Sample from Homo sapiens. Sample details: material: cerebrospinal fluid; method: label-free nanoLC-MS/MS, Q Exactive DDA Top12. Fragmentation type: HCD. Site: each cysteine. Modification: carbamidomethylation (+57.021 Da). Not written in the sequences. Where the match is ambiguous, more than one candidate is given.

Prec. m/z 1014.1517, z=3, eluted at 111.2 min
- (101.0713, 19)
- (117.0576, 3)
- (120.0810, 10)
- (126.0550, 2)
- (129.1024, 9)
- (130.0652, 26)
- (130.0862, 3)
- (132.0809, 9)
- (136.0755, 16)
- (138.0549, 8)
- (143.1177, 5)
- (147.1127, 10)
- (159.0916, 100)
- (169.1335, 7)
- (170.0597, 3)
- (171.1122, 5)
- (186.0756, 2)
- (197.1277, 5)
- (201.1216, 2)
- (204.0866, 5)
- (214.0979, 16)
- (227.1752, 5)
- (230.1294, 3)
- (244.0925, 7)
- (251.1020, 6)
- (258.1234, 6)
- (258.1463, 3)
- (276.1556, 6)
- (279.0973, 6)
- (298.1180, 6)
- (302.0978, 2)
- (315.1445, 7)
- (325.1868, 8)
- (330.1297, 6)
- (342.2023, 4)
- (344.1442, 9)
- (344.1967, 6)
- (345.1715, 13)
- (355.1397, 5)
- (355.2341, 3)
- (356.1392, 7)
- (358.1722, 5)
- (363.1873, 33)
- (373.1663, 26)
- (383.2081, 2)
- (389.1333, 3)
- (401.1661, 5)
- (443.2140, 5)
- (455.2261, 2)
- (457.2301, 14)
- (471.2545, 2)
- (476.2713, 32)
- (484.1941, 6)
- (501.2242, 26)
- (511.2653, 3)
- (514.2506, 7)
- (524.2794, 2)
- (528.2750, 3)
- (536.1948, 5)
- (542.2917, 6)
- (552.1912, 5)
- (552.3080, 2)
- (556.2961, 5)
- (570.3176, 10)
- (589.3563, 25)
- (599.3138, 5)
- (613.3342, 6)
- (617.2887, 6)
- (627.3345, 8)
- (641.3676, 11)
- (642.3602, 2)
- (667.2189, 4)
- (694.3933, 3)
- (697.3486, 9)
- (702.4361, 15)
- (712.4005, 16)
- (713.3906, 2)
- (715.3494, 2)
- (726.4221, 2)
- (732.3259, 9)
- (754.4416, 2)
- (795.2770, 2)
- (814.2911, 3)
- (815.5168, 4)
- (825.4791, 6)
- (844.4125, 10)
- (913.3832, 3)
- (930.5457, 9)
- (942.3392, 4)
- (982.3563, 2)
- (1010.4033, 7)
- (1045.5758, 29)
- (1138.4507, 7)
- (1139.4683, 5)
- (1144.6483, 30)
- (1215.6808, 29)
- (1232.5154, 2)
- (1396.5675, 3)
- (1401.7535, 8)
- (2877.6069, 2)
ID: WWQPVFSGEDYDQWAVDDIIILSEK via the M+1 peak [0.90]
Mods: none
Bonds covered: 16 of 24
Stretches of unproven order: P4-V5, S7-Q13
Annotated peaks: 101.0713 immonium Q, 120.0810 immonium F, 129.1024 y1-H2O, 130.0862 y1-NH3, 136.0755 immonium Y, 143.1177 internal-AV-CO, 147.1127 y1, 159.0916 immonium W, 169.1335 internal-PV-CO, 171.1122 internal-AV, 197.1277 internal-PV, 201.1216 internal-LS, 227.1752 internal-II, 230.1294 y4-NH3(2+), 244.0925 internal-DQ, 251.1020 internal-DY-CO, 258.1234 internal-WA, 258.1463 y2-H2O, 276.1556 y2, 279.0973 internal-DY, 302.0978 internal-GED, 315.1445 internal-WQ, 325.1868 internal-QPV, 330.1297 internal-VDD, 342.2023 internal-DII, 344.1442 internal-DDI, 344.1967 internal-PVF, 345.1715 a2, 363.1873 y3, 373.1663 b2, 389.1333 internal-SGED, 401.1661 internal-AVDD, 443.2140 internal-VDDI, 457.2301 internal-DDII, 476.2713 y4, 484.1941 b3-NH3, 501.2242 b3, 511.2653 internal-WQPV, 589.3563 y5, 617.2887 internal-PVFSGE, 697.3486 b5, 702.4361 y6, 815.5168 y7, 844.4125 b6, 930.5457 y8, 1045.5758 y9, 1144.6483 y10, 1215.6808 y11, 1401.7535 y12